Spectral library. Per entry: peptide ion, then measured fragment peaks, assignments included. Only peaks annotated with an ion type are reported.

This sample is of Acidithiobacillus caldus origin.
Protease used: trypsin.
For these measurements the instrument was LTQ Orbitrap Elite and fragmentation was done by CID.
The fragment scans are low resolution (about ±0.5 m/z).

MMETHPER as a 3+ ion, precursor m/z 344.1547
MZ 175.11 | y 5 | assignment y1
MZ 235.12 | y 7 | assignment a2
MZ 263.12 | y 5 | assignment b2
MZ 320.29 | y 8 | assignment y5²⁺
MZ 338.46 | y 10 | assignment prec-H2O³⁺
MZ 375.84 | y 19 | assignment y6-H2O²⁺
MZ 384.78 | y 30 | assignment y6²⁺
MZ 401.26 | y 5 | assignment y3
MZ 450.41 | y 100 | assignment y7²⁺
Posterior probability: 95%

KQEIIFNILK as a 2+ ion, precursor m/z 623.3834
MZ 260.12 | y 19 | assignment y2
MZ 550.38 | y 73 | assignment b9²⁺ or y9-H2O²⁺
MZ 559.53 | y 39 | assignment y9²⁺
MZ 634.46 | y 44 | assignment y5
MZ 747.50 | y 41 | assignment y6
MZ 759.50 | y 26 | assignment b6
MZ 860.61 | y 39 | assignment y7
MZ 873.50 | y 34 | assignment b7
MZ 986.60 | y 33 | assignment b8
MZ 989.66 | y 69 | assignment y8
MZ 1099.71 | y 47 | assignment b9
MZ 1117.70 | y 100 | assignment y9
Posterior probability: 99%